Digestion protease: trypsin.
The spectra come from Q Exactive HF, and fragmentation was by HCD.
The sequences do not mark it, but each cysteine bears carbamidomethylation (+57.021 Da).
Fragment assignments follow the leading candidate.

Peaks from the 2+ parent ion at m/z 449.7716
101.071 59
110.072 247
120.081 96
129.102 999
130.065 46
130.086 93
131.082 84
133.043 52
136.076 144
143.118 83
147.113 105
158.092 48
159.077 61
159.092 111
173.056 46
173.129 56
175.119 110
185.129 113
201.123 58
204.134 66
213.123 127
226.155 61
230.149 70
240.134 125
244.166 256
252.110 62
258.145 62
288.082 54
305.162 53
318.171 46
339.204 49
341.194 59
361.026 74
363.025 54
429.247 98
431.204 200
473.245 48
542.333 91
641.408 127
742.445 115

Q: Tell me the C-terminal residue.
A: Lysine, symbol K.

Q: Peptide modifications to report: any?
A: Yes, it is modified: carbamylation on the N-terminus.

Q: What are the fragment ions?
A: 129.102 = a(1); 244.166 = y(2); 240.134 = b(2)-H2O; 742.445 = y(7); 147.113 = y(1); 429.247 = y(4); 130.086 = y(1)-NH3; 542.333 = y(5); 230.149 = a(2); 258.145 = b(2); 226.155 = y(2)-H2O; 101.071 = imm(Q); 201.123 = int(TV); 173.129 = int(TV-CO); 339.204 = b(3)-H2O

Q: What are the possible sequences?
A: [Carbamyl]-LTVLGQPK
Match probability: 85%

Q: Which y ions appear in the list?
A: y1, y2, y4, y5 and y7.